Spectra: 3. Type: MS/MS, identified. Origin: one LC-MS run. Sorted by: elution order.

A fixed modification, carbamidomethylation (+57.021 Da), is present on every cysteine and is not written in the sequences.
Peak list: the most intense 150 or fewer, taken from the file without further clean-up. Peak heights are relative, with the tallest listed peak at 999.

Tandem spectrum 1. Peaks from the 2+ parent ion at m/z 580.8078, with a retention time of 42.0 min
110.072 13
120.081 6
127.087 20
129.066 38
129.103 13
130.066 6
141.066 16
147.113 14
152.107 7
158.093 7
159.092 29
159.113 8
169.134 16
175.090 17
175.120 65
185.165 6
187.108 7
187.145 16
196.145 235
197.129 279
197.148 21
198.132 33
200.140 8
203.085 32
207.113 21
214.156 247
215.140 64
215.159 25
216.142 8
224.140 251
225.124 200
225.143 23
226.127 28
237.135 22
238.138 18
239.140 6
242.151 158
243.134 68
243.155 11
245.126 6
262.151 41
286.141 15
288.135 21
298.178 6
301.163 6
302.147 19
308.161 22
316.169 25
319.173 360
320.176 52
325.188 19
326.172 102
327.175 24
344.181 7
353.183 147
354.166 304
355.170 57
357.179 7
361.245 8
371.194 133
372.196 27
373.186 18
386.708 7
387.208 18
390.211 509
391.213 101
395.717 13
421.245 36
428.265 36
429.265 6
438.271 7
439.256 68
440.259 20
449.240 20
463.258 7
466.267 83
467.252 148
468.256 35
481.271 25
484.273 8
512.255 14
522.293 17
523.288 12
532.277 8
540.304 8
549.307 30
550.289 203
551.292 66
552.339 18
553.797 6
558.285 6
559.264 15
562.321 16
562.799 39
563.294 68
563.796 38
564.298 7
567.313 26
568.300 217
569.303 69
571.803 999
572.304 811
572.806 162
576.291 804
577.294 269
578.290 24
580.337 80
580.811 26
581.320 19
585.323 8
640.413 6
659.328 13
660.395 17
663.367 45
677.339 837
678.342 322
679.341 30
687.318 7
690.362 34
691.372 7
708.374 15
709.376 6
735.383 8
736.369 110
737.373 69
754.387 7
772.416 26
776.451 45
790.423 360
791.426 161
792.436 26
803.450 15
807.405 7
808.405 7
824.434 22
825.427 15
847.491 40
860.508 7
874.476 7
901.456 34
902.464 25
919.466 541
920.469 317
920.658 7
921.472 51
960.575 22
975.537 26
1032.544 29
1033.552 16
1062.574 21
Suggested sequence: QLELTWAGSR (prob. 0.99)
Modifications: none | Chemical formula: C51H81N15O16 | Error: +2.1 ppm | Bonds covered: 9 of 9 | From protein: Ephrin type-A receptor 1 (EPHA1, P21709) | Precursor neutral mass: 1159.601 Da
Labelled peaks: 129.07 = internal-AG; 158.09 = y1-NH3; 159.09 = Imm-W; 175.12 = y1; 187.15 = internal-LT-CO; 197.13 = internal-LT-H2O; 198.13 = internal-LT-H2O iso1; 214.16 = a2; 215.14 = internal-LT; 215.16 = a2 iso1; 216.14 = internal-LT iso1; 224.14 = b2-H2O; 225.12 = b2-NH3; 225.14 = b2-H2O iso1; 226.13 = b2-NH3 iso1; 242.15 = b2; 243.13 = internal-LE; 243.16 = b2 iso1; 245.13 = y2-NH3; 262.15 = y2; 288.14 = internal-TW; 301.16 = y3-H2O; 302.15 = y3-NH3; 319.17 = y3; 320.18 = y3 iso1; 326.17 = internal-ELT-H2O; 327.18 = internal-ELT-H2O iso1; 344.18 = internal-ELT; 353.18 = b3-H2O; 354.17 = b3-NH3; 355.17 = b3-NH3 iso1; 371.19 = b3; 372.20 = b3 iso1; 373.19 = y4-NH3; 386.71 = y7-H2O 2+; 390.21 = y4; 391.21 = y4 iso1; 395.72 = y7 2+; 466.27 = b4-H2O; 467.25 = b4-NH3; 468.26 = b4-NH3 iso1; 484.27 = b4; 558.29 = y5-H2O; 559.26 = y5-NH3; 567.31 = b5-H2O; 568.30 = b5-NH3; 569.30 = b5-NH3 iso1; 571.80 = parent-H2O 2+; 572.30 = parent-H2O 2+ iso1; 572.81 = parent-H2O 2+ iso2; 576.29 = y5; 577.29 = y5 iso1; 580.81 = parent 2+; 585.32 = b5; 659.33 = y6-H2O; 677.34 = y6; 678.34 = y6 iso1; 679.34 = y6 iso2; 772.42 = y7-H2O; 790.42 = y7; 791.43 = y7 iso1; 792.44 = y7 iso2; 824.43 = b7-H2O; 901.46 = y8-H2O; 902.46 = y8-H2O iso1; 919.47 = y8; 920.47 = y8 iso1; 921.47 = y8 iso2; 1032.54 = y9; 1033.55 = y9 iso1

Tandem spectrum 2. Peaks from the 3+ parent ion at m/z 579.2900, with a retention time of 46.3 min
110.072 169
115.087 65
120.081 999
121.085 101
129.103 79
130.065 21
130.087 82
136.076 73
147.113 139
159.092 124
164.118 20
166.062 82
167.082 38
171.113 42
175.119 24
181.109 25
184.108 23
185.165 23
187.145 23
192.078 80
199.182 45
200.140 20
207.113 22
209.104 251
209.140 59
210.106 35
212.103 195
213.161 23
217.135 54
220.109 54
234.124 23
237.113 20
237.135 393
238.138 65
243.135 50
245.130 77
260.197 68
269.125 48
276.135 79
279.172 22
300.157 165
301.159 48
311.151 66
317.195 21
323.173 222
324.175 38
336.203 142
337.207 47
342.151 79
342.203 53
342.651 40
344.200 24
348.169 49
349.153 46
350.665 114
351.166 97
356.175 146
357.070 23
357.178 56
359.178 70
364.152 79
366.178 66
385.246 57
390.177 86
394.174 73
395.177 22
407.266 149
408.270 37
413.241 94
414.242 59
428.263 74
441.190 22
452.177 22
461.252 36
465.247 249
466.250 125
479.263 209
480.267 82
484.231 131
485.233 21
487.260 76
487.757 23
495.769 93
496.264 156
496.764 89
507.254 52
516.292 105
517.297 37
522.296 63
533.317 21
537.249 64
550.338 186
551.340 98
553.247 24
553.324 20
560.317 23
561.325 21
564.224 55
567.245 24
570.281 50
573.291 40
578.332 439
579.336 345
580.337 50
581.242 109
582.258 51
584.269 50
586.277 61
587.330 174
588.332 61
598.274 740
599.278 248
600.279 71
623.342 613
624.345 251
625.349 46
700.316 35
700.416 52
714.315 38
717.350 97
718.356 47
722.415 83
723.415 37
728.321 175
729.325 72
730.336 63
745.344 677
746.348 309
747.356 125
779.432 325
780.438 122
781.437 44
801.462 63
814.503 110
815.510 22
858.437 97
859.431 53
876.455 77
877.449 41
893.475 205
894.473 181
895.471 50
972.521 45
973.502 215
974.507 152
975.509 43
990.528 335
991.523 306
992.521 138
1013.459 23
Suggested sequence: AHFQNFPNGVTDFIK isolated at M+1 (prob. 0.90)
Modifications: none | Chemical formula: C81H115N21O22 | Bonds covered: 13 of 14 | From protein: Transportin-1 (TNPO1, Q92973) | Precursor neutral mass: 1734.848 Da (M+1 peak)
Labelled peaks: 110.07 = Imm-H; 120.08 = Imm-F; 121.09 = Imm-F iso1; 129.10 = y1-H2O; 130.09 = y1-NH3; 147.11 = y1; 181.11 = a2; 184.11 = internal-PN-CO; 209.10 = b2; 210.11 = b2 iso1; 212.10 = internal-PN; 217.14 = internal-FP-CO; 245.13 = internal-FP; 260.20 = y2; 269.13 = internal-PNG; 276.14 = internal-FQ; 356.18 = b3; 357.18 = b3 iso1; 364.15 = internal-TDF; 390.18 = internal-FQN; 407.27 = y3; 408.27 = y3 iso1; 484.23 = b4; 485.23 = b4 iso1; 495.77 = y9 2+; 522.30 = y4; 537.25 = internal-FQNF; 570.28 = a5; 584.27 = internal-PNGVTD; 598.27 = b5; 599.28 = b5 iso1; 600.28 = b5 iso2; 623.34 = y5; 624.35 = y5 iso1; 625.35 = y5 iso2; 717.35 = a6; 718.36 = a6 iso1; 722.42 = y6; 723.42 = y6 iso1; 728.32 = b6-NH3; 729.33 = b6-NH3 iso1; 745.34 = b6; 746.35 = b6 iso1; 747.36 = b6 iso2; 779.43 = y7; 780.44 = y7 iso1; 781.44 = y7 iso2; 876.46 = y8-NH3; 893.48 = y8; 894.47 = y8 iso1; 895.47 = y8 iso2; 972.52 = y9-H2O; 973.50 = y9-NH3; 974.51 = y9-NH3 iso1; 975.51 = y9-NH3 iso2; 990.53 = y9; 991.52 = y9 iso1; 992.52 = y9 iso2; 1013.46 = b9

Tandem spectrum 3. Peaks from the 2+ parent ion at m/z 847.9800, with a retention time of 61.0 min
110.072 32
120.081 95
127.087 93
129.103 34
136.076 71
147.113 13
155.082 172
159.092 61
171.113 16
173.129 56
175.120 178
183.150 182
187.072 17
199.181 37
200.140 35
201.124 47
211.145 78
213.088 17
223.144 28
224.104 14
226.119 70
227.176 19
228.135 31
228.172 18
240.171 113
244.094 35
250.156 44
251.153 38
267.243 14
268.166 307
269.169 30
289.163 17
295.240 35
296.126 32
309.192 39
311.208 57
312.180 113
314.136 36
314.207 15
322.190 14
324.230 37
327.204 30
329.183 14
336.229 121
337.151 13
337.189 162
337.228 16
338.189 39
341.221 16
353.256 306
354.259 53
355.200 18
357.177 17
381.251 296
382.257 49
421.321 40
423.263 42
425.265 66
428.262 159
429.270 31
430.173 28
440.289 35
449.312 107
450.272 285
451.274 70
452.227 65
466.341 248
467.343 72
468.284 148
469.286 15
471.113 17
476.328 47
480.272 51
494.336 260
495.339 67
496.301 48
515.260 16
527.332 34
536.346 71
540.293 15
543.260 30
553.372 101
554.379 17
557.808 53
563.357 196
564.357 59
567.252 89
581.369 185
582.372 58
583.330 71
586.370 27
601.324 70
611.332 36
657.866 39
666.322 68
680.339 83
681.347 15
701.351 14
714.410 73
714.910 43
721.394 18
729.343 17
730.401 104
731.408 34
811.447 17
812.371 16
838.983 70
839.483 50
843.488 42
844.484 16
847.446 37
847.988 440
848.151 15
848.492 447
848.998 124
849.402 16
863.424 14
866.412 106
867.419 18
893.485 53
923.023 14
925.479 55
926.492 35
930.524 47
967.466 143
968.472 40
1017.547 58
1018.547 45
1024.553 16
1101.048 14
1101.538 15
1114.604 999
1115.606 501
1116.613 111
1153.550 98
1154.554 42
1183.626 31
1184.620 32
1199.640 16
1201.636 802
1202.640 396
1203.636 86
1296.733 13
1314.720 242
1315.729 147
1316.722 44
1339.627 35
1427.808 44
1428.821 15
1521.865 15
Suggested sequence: GPILLSPSSLFSALHR (prob. 0.90)
Modifications: none | Chemical formula: C78H127N21O21 | Error: -3.6 ppm | Bonds covered: 14 of 15 | Precursor neutral mass: 1693.945 Da
Labelled peaks: 110.07 = Imm-H; 120.08 = Imm-F; 127.09 = a2; 155.08 = b2; 173.13 = internal-LS-CO; 175.12 = y1; 183.15 = internal-PI-CO; 199.18 = internal-IL-CO; 201.12 = internal-LS; 211.15 = internal-PI; 227.18 = internal-IL; 240.17 = a3; 250.16 = b3-H2O; 251.15 = internal-LH; 268.17 = b3; 269.17 = b3 iso1; 312.18 = y2; 314.21 = internal-LLS; 322.19 = internal-ALH; 324.23 = internal-PIL; 353.26 = a4; 354.26 = a4 iso1; 381.25 = b4; 382.26 = b4 iso1; 425.27 = y3; 466.34 = a5; 467.34 = a5 iso1; 476.33 = b5-H2O; 494.34 = b5; 495.34 = b5 iso1; 496.30 = y4; 553.37 = a6; 554.38 = a6 iso1; 557.81 = y10 2+; 563.36 = b6-H2O; 564.36 = b6-H2O iso1; 581.37 = b6; 582.37 = b6 iso1; 583.33 = y5; 601.32 = y11 2+; 657.87 = y12 2+; 714.41 = y13 2+; 714.91 = y13 2+ iso1; 730.40 = y6; 731.41 = y6 iso1; 838.98 = parent-H2O 2+; 839.48 = parent-H2O 2+ iso1; 843.49 = y7; 844.48 = y7 iso1; 847.99 = parent 2+; 848.49 = parent 2+ iso1; 849.00 = parent 2+ iso2; 930.52 = y8; 1017.55 = y9; 1018.55 = y9 iso1; 1114.60 = y10; 1115.61 = y10 iso1; 1116.61 = y10 iso2; 1183.63 = y11-H2O; 1184.62 = y11-NH3; 1201.64 = y11; 1202.64 = y11 iso1; 1203.64 = y11 iso2; 1314.72 = y12; 1315.73 = y12 iso1; 1316.72 = y12 iso2; 1427.81 = y13; 1428.82 = y13 iso1

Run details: Sample from Homo sapiens. The peptides result from digestion with trypsin. Precursor fragmentation: HCD.